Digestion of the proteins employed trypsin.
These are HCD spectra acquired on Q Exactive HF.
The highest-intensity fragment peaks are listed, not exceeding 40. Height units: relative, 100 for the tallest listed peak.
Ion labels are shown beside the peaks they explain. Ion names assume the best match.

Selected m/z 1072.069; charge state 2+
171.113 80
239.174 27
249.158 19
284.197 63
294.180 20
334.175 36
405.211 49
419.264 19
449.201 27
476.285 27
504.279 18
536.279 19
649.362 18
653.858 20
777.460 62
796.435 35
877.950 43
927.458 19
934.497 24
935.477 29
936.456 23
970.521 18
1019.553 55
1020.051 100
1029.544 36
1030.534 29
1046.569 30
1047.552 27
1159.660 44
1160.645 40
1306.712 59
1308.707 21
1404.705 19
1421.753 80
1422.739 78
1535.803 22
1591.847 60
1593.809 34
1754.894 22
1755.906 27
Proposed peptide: no peptide assigned
Precursor neutral mass: 2142.123 Da